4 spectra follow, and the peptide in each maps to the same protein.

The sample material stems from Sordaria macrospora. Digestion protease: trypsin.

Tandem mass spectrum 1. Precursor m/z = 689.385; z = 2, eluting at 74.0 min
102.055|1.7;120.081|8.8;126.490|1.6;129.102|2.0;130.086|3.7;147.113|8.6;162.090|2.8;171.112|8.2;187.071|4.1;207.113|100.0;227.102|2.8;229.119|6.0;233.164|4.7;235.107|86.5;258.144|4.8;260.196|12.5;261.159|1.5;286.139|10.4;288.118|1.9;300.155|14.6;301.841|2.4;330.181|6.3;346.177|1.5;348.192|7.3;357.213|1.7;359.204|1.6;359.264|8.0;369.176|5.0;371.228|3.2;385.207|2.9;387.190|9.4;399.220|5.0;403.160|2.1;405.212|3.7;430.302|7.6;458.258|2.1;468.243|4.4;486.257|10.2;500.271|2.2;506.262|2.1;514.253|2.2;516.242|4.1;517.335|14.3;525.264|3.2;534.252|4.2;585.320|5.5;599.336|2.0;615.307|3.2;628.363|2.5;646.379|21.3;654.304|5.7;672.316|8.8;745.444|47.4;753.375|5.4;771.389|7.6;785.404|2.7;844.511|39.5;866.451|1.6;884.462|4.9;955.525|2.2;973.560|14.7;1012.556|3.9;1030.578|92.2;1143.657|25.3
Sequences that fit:
1. SFIGEVVESAVIK: 0.99
Identified fragments: 147.11 y1, 260.20 y2, 359.26 y3, 430.30 y4, 517.34 y5, 646.38 y6, 745.44 y7, 844.51 y8, 973.56 y9, 1030.58 y10, 1143.66 y11, 235.11 b2, 348.19 b3, 405.21 b4, 534.25 b5, 129.10 y1-H2O, 130.09 y1-NH3, 628.36 y6-H2O, 1012.56 y10-H2O, 330.18 b3-H2O, 516.24 b5-H2O, 615.31 b6-H2O, 207.11 a2, 506.26 a5, 171.11 internal IG, 187.07 internal GE, 229.12 internal EV, 233.16 internal FI-CO, 258.14 internal SAV, 261.16 internal FI, 286.14 internal GEV, 288.12 internal ESA, 300.16 internal IGE, 371.23 internal SAVI, 385.21 internal GEVV, 387.19 internal VESA, 399.22 internal IGEV, 102.06 imm(E), 120.08 imm(F)

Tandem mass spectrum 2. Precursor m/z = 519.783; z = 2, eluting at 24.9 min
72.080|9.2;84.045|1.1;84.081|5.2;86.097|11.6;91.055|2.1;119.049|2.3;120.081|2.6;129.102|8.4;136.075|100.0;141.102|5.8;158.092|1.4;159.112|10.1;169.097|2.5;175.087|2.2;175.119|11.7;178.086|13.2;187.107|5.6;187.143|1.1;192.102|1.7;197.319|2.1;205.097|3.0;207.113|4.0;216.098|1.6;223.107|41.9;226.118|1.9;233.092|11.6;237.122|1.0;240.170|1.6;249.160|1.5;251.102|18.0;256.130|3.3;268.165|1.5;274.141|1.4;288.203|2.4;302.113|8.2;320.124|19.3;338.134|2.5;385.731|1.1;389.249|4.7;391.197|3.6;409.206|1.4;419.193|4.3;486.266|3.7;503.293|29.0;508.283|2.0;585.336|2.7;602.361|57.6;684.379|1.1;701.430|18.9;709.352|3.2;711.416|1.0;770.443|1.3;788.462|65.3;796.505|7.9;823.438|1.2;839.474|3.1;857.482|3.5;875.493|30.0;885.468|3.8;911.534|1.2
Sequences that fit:
1. YSSVVNTIR: 0.99
Identified fragments: 175.12 y1, 288.20 y2, 389.25 y3, 503.29 y4, 602.36 y5, 701.43 y6, 788.46 y7, 875.49 y8, 251.10 b2, 338.13 b3, 158.09 y1-NH3, 486.27 y4-NH3, 585.34 y5-NH3, 385.73 y7-H2O++, 857.48 y8-H2O, 233.09 b2-H2O, 320.12 b3-H2O, 419.19 b4-H2O, 223.11 a2, 159.11 internal SV-CO, 169.10 internal SV-H2O, 187.11 internal SV, 216.10 internal NT, 256.13 internal SSV-H2O, 274.14 internal SSV, 72.08 imm(V), 86.10 imm(L/I), 136.08 imm(Y)

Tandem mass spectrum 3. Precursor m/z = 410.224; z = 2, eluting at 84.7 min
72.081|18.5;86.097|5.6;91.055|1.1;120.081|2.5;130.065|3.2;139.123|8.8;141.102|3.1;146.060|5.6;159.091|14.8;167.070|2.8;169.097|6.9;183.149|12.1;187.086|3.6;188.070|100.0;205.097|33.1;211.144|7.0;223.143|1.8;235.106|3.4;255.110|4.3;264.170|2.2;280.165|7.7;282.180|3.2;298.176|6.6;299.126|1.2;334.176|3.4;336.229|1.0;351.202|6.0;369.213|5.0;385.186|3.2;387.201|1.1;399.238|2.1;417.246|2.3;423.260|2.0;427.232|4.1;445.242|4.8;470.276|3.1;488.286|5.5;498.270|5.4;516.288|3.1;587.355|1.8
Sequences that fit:
1. APISFVW: 0.98
Identified fragments: 205.10 y1, 169.10 b2, 282.18 b3, 369.21 b4, 187.09 y1-H2O, 264.17 b3-H2O, 351.20 b4-H2O, 498.27 b5-H2O, 141.10 a2, 280.17 internal PIS-H2O, 298.18 internal PIS, 334.18 internal SFV, 445.24 internal PISF, 72.08 imm(V), 86.10 imm(L/I), 120.08 imm(F), 159.09 imm(W)

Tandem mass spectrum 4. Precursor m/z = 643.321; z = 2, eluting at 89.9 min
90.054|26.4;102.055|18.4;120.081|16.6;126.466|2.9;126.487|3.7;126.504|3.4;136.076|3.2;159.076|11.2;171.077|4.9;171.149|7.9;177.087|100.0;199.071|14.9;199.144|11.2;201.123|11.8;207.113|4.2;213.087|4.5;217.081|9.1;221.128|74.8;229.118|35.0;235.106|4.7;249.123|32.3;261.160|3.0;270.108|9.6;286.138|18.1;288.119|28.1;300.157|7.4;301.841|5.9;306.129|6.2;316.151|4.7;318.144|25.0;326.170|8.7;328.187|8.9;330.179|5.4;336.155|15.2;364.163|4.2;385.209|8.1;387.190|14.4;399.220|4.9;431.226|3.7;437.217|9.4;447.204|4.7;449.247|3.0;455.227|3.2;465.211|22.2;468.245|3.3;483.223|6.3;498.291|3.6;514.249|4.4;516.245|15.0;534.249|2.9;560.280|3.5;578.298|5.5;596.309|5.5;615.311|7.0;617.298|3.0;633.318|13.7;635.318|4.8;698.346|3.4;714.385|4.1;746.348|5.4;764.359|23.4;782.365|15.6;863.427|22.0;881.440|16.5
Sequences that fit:
1. TFSFIGEVVESA: 0.99
Identified fragments: 90.05 y1, 177.09 y2, 306.13 y3, 249.12 b2, 336.16 b3, 483.22 b4, 596.31 b5, 782.37 b7, 881.44 b8, 159.08 y2-H2O, 288.12 y3-H2O, 387.19 y4-H2O, 318.14 b3-H2O, 465.21 b4-H2O, 578.30 b5-H2O, 635.32 b6-H2O, 764.36 b7-H2O, 863.43 b8-H2O, 221.13 a2, 455.23 a4, 171.15 internal VV-CO, 199.07 internal ES-H2O, 199.14 internal VV, 201.12 internal EV-CO, 207.11 internal FS-CO, 217.08 internal ES, 229.12 internal EV, 235.11 internal FS, 261.16 internal FI, 286.14 internal GEV, 300.16 internal IGE, 316.15 internal VES, 328.19 internal EVV, 385.21 internal GEVV, 102.06 imm(E), 120.08 imm(F)

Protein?
Bet v1-like protein (SMACR_00808, A0A8S8ZYQ9).

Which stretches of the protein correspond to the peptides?
TFSFIGEVVESA (7-18), SFIGEVVESAVIK (9-21), APISFVW (22-28), YSSVVNTIR (96-104).

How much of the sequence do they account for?
19% coverage, from 31 of 160 residues.